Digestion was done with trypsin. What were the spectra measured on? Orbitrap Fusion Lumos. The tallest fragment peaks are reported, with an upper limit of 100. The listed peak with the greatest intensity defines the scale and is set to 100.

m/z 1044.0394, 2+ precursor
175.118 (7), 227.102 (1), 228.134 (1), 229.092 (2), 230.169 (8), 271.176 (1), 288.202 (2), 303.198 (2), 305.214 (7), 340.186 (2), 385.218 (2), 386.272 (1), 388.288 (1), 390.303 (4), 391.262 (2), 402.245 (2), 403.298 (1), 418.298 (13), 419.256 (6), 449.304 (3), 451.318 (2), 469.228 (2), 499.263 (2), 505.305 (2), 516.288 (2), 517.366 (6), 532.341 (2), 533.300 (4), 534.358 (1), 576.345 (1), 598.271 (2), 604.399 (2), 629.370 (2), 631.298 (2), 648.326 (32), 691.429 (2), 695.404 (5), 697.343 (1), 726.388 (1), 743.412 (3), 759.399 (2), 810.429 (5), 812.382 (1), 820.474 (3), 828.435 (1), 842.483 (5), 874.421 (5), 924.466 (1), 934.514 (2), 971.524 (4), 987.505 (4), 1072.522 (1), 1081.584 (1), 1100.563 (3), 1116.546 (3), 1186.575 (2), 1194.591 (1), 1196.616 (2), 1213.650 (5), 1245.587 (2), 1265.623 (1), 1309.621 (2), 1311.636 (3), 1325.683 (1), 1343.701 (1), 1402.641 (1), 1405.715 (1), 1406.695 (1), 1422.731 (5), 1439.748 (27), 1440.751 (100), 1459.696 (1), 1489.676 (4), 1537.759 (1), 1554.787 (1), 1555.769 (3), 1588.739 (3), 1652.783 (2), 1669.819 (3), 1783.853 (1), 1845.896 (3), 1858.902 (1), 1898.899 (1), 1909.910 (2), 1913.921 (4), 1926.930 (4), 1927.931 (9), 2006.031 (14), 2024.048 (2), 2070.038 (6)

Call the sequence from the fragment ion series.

With m/z 1044.0394 and charge 2+, the precursor has a neutral mass of 2086.064 Da.

y series | from C-terminus | start H2O + H+ (19.018):
y1 175.118: +156.100 = R
y2 288.202: +113.084 = L/I
y3 402.245: +114.043 = N
y4 516.288: +114.043 = N
y5 629.370: +113.082 = L/I
y6 743.412: +114.042 = N
y7 842.483: +99.071 = V
y8 971.524: +129.041 = E
y9 1100.563: +129.039 = E
y10 1213.650: +113.087 = L/I
y12 1439.748: +226.098 = a gap that could be E + P
Going from the last y ion to the whole peptide (MH+): 647.32 = an unread stretch

In the b series, reading runs from the N-terminus and begins at a proton (1.007):
b1 419.256: +418.249 = N with the terminal +304.21
b2 533.300: +114.044 = N
b3 648.326: +115.026 = D
b5 874.421: +226.095 = a gap that could be E + P
b6 987.505: +113.084 = L/I
b7 1116.546: +129.041 = E
b8 1245.587: +129.041 = E

Sequence with mass gaps: [TMTpro]-NND[226.095]LEEVNLNNLR. L is written for L/I.

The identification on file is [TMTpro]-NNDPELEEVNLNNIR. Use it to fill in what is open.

Gap 226.095 -> PE (226.095)
Whole peptide: calculated 2086.062 Da, measured 2086.064.

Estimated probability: 99%
Fragment assignments:
ion	m/z
y1	175.118
y2-NH3	271.176
y2	288.202
whole tag	305.214
int(PEL)	340.186
y3-NH3	385.218
a1	391.262
y3	402.245
b1	419.256
int(PELE)	469.228
y4-NH3	499.263
a2	505.305
y4	516.288
b2	533.300
int(PELEE)	598.271
y5	629.370
b3-NH3	631.298
b3	648.326
int(PELEEV)	697.343
y6-NH3	726.388
y6	743.412
y7	842.483
b5	874.421
y8	971.524
b6	987.505
y9	1100.563
b7	1116.546
y10-NH3	1196.616
y10	1213.650
b8	1245.587
y12-NH3	1422.731
y12	1439.748
y13-NH3	1537.759